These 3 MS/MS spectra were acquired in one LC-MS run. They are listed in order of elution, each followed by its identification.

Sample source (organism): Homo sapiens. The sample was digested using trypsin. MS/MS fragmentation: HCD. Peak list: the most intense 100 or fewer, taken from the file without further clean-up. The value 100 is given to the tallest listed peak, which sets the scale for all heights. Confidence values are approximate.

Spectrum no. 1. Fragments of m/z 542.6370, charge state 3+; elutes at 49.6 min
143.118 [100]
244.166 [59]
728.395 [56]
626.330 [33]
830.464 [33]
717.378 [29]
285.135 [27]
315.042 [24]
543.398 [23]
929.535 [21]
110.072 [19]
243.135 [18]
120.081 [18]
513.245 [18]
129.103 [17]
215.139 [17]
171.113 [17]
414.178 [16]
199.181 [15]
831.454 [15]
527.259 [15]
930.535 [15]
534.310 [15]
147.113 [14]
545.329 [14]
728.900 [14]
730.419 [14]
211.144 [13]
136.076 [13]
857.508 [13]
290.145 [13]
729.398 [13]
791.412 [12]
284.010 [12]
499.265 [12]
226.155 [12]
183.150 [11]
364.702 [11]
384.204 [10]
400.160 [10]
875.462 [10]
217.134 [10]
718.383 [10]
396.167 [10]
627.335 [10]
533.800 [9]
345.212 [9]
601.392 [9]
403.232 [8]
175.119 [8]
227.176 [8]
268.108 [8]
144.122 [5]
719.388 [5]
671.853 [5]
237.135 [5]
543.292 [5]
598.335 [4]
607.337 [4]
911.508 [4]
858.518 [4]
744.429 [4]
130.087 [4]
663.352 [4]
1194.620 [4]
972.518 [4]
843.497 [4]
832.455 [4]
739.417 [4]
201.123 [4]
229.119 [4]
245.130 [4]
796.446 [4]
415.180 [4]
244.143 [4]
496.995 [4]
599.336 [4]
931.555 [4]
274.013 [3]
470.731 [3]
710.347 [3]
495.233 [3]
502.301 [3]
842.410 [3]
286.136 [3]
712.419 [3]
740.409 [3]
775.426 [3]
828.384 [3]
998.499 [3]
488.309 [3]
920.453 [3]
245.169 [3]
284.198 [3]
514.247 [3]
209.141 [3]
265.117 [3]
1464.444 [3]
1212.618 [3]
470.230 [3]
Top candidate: GIIEFHVIGN[Deamidated]SLTPK
Confidence: secure, 99%
Modifications: deamidation on N10; Chemical formula: C75H120N18O22; Mass error: +4.1 ppm; Share of listed intensity explained: 63%; Protein: Histone acetyltransferase KAT2A (KAT2A, Q92830)
Peak identities:
110.072 imm(H)
120.081 imm(F)
129.103 y1-H2O
130.087 y1-NH3
143.118 a2
144.122 a2+i
147.113 y1
171.113 b2
199.181 internal II-CO
201.123 internal SL
209.141 internal HV-CO
215.139 internal LT
226.155 y2-H2O
227.176 internal II
237.135 internal HV
243.135 internal IE
244.166 y2
245.169 y2+i
284.198 b3
285.135 internal FH
286.136 internal FH+i
345.212 y3
384.204 internal FHV
396.167 internal EFH-H2O
414.178 internal EFH
415.180 internal EFH+i
513.245 internal EFHV
514.247 internal EFHV+i
527.259 internal IEFH
533.800 y10²⁺
545.329 y5
598.335 y11-H2O²⁺
607.337 y11²⁺
663.352 y12-NH3²⁺
671.853 y12²⁺
717.378 y7
718.383 y7+i
719.388 y7+2i
728.395 y13²⁺
728.900 y13²⁺+i
729.398 y13²⁺+2i
740.409 b14²⁺
796.446 b7
830.464 y8
911.508 y9-H2O
929.535 y9
930.535 y9+i

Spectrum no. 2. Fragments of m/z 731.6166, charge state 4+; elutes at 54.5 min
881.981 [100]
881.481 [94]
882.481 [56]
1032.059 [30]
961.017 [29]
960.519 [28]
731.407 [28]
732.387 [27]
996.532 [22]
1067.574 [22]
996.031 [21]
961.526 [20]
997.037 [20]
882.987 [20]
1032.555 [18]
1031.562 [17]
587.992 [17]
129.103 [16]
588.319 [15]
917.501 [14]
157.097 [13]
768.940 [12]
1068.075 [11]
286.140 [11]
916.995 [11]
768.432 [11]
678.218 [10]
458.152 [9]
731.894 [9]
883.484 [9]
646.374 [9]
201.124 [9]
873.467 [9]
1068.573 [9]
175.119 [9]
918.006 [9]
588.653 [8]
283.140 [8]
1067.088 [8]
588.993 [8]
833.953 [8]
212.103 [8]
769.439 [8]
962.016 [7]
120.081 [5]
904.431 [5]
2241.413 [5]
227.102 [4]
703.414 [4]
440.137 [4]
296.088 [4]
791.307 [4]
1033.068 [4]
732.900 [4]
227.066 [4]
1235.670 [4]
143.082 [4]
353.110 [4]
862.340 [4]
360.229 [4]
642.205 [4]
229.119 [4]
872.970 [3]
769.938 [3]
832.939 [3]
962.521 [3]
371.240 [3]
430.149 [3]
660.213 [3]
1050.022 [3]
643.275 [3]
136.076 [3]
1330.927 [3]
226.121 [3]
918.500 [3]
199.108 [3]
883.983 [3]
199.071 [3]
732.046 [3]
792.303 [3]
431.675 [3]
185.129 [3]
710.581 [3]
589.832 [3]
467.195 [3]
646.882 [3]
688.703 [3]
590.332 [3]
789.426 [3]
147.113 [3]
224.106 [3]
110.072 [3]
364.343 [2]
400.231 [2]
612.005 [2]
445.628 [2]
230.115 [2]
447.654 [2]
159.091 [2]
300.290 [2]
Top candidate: EDSGSSDIAAASAPEMLIQHSLWRPVR
Confidence: probable, 90%
Modifications: none; Chemical formula: C125H199N37O42S; Mass error: +2.7 ppm; Share of listed intensity explained: 64%; Protein: Protein FAM216A (FAM216A, Q8WUB2)
Peak identities:
110.072 imm(H)
143.082 internal AA
159.091 imm(W)
175.119 y1
185.129 internal IA
199.108 internal PE-CO
201.124 internal SL
212.103 internal AAS-H2O
227.066 b2-H2O
227.102 internal PE
229.119 internal DI
230.115 internal AAS
371.240 y3
458.152 b5-H2O
587.992 y14³⁺
589.832 y9²⁺
590.332 y9²⁺+i
646.374 y10²⁺
660.213 b7-H2O
678.218 b7
768.432 y12²⁺
791.307 b8
862.340 b9
872.970 y14-NH3²⁺
881.481 y14²⁺
881.981 y14²⁺+i
882.481 y14²⁺+2i
882.987 y14²⁺+3i
916.995 y15²⁺
917.501 y15²⁺+i
918.006 y15²⁺+2i
918.500 y15²⁺+3i
960.519 y16²⁺
961.017 y16²⁺+i
961.526 y16²⁺+2i
996.031 y17²⁺
996.532 y17²⁺+i
997.037 y17²⁺+2i
1031.562 y18²⁺
1032.059 y18²⁺+i
1032.555 y18²⁺+2i
1067.088 y19²⁺

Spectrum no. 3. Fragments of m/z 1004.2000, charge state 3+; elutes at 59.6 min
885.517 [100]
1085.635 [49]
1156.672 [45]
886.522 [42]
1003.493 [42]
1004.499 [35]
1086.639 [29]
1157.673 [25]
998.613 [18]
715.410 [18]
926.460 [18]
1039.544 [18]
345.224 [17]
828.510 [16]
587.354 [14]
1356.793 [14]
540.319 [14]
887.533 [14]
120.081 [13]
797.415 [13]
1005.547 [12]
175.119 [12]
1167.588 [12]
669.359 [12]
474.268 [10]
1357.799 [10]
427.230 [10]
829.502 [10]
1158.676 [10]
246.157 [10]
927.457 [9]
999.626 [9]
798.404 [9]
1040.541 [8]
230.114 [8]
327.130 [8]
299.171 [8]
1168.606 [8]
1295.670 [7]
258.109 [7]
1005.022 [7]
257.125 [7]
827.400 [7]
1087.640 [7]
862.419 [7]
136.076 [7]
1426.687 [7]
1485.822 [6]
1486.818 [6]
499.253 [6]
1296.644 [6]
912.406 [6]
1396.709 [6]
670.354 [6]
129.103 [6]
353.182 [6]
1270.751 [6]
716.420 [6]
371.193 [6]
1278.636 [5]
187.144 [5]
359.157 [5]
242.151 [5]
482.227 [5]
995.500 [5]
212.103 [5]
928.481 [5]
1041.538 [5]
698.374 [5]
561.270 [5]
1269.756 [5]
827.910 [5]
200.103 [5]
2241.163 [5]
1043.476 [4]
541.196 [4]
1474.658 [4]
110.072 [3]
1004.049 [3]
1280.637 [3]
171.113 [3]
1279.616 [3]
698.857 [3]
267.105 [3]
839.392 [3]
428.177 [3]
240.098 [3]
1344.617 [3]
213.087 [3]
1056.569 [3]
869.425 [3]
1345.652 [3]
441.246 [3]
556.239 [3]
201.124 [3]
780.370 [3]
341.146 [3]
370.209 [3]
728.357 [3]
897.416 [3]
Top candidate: VAQQLEQELQQTQESLASLGLQLEVAR with an M+1 precursor
Confidence: probable, 85%
Other contenders: another sequence or form - outside chance, 15%
Modifications: none; Chemical formula: C128H217N37O46; Share of listed intensity explained: 68%; Protein: Coiled-coil alpha-helical rod protein 1 (CCHCR1, Q8TD31)
Peak identities:
171.113 b2
175.119 y1
200.103 internal AQ
201.124 internal SL
212.103 internal QT-H2O
230.114 internal QT
240.098 internal EQ-H2O
242.151 internal QL
246.157 y2
257.125 internal QQ
258.109 internal EQ
299.171 b3
341.146 internal TQE-H2O
345.224 y3
353.182 internal QLE-H2O
359.157 internal TQE
370.209 internal QQL
371.193 internal QLE
427.230 b4
441.246 internal AQQL
474.268 y4
499.253 internal QQLE
540.319 b5
587.354 y5
669.359 b6
715.410 y6
716.420 y6+i
797.415 b7
885.517 y8
886.522 y8+i
887.533 y8+2i
926.460 b8
927.457 b8+i
998.613 y9
999.626 y9+i
1039.544 b9
1040.541 b9+i
1041.538 b9+2i
1085.635 y10
1086.639 y10+i
1087.640 y10+2i
1156.672 y11
1157.673 y11+i
1158.676 y11+2i
1269.756 y12
1270.751 y12+i
1278.636 b11-NH3
1295.670 b11
1356.793 y13
1357.799 y13+i
1396.709 b12
1485.822 y14
1486.818 y14+i